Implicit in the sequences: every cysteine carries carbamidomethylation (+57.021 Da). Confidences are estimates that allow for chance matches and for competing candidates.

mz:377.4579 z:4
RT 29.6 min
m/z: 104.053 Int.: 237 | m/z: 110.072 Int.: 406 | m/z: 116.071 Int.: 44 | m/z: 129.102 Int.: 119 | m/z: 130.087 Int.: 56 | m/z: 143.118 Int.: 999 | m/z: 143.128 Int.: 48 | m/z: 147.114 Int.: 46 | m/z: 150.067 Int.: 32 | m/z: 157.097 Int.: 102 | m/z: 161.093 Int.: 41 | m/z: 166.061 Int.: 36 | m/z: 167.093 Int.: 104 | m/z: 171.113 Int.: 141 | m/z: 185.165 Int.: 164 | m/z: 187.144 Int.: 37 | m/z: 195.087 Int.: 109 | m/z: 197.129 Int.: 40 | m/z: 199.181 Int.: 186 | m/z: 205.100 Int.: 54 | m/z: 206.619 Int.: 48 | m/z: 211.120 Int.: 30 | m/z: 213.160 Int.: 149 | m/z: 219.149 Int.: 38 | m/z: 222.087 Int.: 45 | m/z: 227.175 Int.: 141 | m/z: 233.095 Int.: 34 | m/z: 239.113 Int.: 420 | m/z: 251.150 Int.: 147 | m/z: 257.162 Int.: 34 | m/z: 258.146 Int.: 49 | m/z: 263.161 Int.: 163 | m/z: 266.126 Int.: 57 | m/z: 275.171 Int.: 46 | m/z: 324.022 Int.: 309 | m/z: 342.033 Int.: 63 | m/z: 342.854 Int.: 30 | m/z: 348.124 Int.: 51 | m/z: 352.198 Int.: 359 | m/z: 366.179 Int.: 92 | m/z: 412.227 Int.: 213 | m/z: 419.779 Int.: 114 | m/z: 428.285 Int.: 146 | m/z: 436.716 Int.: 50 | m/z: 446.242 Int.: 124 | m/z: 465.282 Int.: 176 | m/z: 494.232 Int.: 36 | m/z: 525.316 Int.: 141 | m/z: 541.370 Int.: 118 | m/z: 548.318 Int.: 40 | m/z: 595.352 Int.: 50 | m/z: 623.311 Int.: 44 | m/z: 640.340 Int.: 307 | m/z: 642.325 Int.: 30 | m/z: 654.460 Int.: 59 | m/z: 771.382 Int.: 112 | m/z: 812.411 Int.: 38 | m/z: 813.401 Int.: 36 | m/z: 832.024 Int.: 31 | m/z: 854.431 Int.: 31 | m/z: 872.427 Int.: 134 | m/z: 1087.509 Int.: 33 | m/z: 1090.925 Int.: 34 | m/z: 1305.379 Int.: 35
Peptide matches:
1. GLTHIITMDLHQK [about even, 50%]
2. GLTHLITMDLHQK [about even, 50%]
The sequence fits with Ile and with Leu.
Fragment annotation (first sequence): 104.053 imm M; 110.072 imm H; 129.102 y1-H2O; 130.087 y1-NH3; 143.118 a2; 147.114 y1; 171.113 b2; 199.181 int II-CO; 205.100 int TM-CO; 206.619 y3(2+); 211.120 int TH-CO; 227.175 int II; 233.095 int TM; 239.113 int TH; 251.150 int HI; 257.162 y2-H2O; 258.146 y2-NH3; 263.161 y4(2+); 266.126 int HQ; 275.171 y2; 348.124 int TMD; 352.198 int LTH; 366.179 int DLH; 412.227 y3; 436.716 y7(2+); 446.242 y11(3+); 465.282 int LTHI; 525.316 y4; 623.311 y5-NH3; 640.340 y5; 771.382 y6; 854.431 y7-H2O; 872.427 y7

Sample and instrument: The origin of the sample is Homo sapiens. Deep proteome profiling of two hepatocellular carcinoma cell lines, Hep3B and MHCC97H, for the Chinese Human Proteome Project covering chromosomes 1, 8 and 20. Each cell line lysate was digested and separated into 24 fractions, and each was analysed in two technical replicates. The sample: run type: fraction series; strain: Hep3B; material: cells; health: hepatocellular carcinoma; method: Q Exactive, data-dependent LC-MS/MS; fraction: fraction 15. Fragmentation was done with HCD.